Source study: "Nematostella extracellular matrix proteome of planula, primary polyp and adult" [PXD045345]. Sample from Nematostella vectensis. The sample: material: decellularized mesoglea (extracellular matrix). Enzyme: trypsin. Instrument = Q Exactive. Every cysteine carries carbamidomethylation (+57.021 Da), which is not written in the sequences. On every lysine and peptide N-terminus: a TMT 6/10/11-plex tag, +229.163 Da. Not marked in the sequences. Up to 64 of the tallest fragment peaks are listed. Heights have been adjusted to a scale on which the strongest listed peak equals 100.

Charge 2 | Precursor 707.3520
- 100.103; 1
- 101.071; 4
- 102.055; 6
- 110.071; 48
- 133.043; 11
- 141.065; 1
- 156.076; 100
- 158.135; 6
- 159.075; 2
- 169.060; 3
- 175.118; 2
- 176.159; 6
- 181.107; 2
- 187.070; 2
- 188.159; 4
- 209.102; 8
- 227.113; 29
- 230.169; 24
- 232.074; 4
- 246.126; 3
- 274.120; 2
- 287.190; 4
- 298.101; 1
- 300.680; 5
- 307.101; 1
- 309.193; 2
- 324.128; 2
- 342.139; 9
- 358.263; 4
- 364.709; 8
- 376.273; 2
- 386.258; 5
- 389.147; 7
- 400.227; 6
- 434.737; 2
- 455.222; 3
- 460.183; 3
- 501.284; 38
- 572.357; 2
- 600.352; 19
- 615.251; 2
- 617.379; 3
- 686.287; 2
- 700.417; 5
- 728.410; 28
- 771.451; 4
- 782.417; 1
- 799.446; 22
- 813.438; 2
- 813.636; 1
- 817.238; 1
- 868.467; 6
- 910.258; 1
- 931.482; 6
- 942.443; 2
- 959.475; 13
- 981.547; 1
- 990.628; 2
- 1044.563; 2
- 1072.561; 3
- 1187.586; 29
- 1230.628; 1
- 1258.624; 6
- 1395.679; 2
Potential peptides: {"GVDVQACLDAH": "high, 99%"}
Modifications: only the fixed ones | Chemical formula: C56[13C]4H97N16[15N]O20S | Theoretical neutral mass: 1412.6921 Da | Error: -1.9 ppm | Bonds covered: 10 of 10 | Observed mass: 1412.689 Da | Cleavage: one end was not made by the enzyme
Fragment matches: y1 at 156.076; y2 at 227.113; y3 at 342.139; y4 at 455.222; y5 at 615.251; y6 at 686.287; b1 at 287.190; b2 at 386.258; b3 at 501.284; b4 at 600.352; b5 at 728.410; b6 at 799.446; b7 at 959.475; b8 at 1072.561; b9 at 1187.586; b10 at 1258.624; y2-H2O at 209.102; y3-H2O at 324.128; b6-NH3 at 782.417; b7-NH3 at 942.443; a2 at 358.263; a4 at 572.357; a5 at 700.417; a6 at 771.451; a7 at 931.482; a8 at 1044.563; a10 at 1230.628; int DA-CO at 159.075; int DA at 187.070; int AC at 232.074; int CL-CO at 246.126; int CL at 274.120; int CLD at 389.147; int ACLD at 460.183; immonium Q at 101.071; immonium H at 110.071; immonium C(cam) at 133.043; tag ion at 230.169